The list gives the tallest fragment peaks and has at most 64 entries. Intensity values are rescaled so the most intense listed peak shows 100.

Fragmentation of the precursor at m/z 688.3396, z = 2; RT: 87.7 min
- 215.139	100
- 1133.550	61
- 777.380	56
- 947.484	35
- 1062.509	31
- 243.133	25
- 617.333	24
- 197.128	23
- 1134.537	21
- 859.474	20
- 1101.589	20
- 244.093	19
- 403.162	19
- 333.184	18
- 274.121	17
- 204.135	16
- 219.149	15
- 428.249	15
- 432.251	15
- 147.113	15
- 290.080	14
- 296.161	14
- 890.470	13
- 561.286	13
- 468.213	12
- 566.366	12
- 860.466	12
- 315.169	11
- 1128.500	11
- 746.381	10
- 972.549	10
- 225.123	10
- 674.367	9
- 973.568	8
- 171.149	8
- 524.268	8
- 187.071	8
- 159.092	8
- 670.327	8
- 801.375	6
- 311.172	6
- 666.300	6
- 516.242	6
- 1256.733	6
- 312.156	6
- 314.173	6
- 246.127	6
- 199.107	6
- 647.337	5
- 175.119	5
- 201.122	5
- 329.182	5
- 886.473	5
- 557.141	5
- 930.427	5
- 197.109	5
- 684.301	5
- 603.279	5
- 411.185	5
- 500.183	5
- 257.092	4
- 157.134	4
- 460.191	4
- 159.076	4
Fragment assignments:
147.113  y1 +K
204.135  y2 +G
432.251  y4 +VE
561.286  y5 +E
674.367  y6 +L
777.380  y7 +C
890.470  y8 +L
947.484  y9 +G
1062.509  y10 +D
1133.550  y11 +A
243.133  b2 +EI
314.173  b3 +A
315.169  y3-H2O
225.123  b2-H2O
296.161  b3-H2O
411.185  b4-H2O
468.213  b5-H2O
684.301  b7-H2O
215.139  a2
159.076  internal AD-CO
187.071  internal AD
244.093  internal ADG
274.121  internal GLC
ID: EIADGLCLEVEGK
Match confidence: confident
Mods: none
Elemental formula: C58H98N14O22S
Calculated mass: 1374.6701 Da
Precursor mass error: -3.9 ppm
Share of listed intensity explained: 56%
Bond coverage: 10 of 12
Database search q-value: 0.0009
From protein: Translationally-controlled tumor protein (Tpt1, A0A8C2MTK2)
Neutral mass: 1374.665 Da
Order taken from the database: E1-I2, V10-E11

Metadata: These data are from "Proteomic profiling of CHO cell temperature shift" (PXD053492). Sample: Cricetulus griseus. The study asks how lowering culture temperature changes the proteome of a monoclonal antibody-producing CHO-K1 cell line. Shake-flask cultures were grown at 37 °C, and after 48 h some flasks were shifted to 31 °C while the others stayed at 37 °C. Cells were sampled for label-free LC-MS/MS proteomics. Experimental condition: strain: CHO-K1 (monoclonal antibody producing); material: cells; medium: SFM-II; treatment: 37 °C (no shift). Digestion was done with trypsin. Mass spectrometer: Orbitrap Eclipse. Fragmentation method: HCD.